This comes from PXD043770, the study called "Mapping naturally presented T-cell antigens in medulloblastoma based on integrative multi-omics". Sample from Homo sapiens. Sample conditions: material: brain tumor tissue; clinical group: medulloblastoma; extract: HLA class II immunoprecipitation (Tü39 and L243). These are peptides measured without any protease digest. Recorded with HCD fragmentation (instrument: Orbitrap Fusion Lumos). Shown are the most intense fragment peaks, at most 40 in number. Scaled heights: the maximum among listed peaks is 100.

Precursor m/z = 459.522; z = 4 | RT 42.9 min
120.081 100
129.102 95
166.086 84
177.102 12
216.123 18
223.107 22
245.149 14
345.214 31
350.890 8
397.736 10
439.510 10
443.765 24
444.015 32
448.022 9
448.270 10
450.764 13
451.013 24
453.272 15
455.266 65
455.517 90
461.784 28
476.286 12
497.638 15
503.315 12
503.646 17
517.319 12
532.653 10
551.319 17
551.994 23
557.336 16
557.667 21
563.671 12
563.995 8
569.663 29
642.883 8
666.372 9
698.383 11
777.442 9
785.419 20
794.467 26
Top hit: KKRFSFKKSFKLSGF, 99%
Modified residues: none
Elemental formula: C89H139N23O19
Protein's organism: Homo sapiens
Measured neutral mass: 1834.059 Da
Order not shown by the fragments: R3-F6, K11-S13
Peak assignments:
* 120.08 = Imm-F
* 129.10 = b2++
* 166.09 = y1
* 223.11 = y2
* 350.89 = b8+++
* 397.74 = b6++
* 453.27 = b7-NH3++
* 455.27 = precursor-NH3++++
* 455.52 = precursor-NH3++++ M+1
* 461.78 = b7++
* 476.29 = internal SFKL
* 517.32 = b8-NH3++
* 551.32 = y5
* 557.34 = b14+++
* 557.67 = b14+++ M+1
* 569.66 = y14+++
* 642.88 = b10++
* 698.38 = y6
* 777.44 = b6-NH3
* 785.42 = y7
* 794.47 = b6